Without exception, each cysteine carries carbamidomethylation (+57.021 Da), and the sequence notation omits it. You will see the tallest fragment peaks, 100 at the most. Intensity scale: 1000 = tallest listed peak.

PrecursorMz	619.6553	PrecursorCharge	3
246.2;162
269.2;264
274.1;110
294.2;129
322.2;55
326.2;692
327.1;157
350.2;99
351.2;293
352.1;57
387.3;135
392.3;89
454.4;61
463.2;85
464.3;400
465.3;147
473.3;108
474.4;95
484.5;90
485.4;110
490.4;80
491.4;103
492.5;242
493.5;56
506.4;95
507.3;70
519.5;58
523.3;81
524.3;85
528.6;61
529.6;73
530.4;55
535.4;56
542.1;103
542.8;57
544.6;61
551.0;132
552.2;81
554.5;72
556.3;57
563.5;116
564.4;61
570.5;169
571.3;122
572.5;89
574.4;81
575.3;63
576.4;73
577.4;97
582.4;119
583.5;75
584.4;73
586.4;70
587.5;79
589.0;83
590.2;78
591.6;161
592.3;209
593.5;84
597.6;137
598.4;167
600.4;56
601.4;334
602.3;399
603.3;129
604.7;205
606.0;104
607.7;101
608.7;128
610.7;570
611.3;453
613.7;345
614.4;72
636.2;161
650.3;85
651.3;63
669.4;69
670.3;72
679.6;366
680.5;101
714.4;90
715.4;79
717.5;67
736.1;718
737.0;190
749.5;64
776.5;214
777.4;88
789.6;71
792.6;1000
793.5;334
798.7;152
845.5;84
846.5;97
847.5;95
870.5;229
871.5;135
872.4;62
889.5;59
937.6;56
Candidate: SVLSALWNLSAHSTENK
Conf.: probable, 90%
Elemental formula: C81H129N23O27; Monoisotopic mass: 1855.9428 Da; Mass error: +0.7 ppm; Bonds covered: 2 of 16; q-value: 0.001; Observed mass: 1855.944 Da; Residues whose order the peaks leave open: S1-S4, A5-W7, N8-K17
Identified fragments: {"y10++": 551.0, "y13++": 736.1, "b4+": 387.3, "precursor-H2O+++": 613.7}

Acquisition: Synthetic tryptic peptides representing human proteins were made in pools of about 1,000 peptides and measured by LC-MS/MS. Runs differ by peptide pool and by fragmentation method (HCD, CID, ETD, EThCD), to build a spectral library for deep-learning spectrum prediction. Sample conditions: run type: standard; material: synthetic tryptic peptide pool. The spectra come from Orbitrap Fusion ETD, and fragmentation was by CID. Fragments were measured at unit resolution, so match them within 0.5 m/z. The sample consists of synthetic peptides.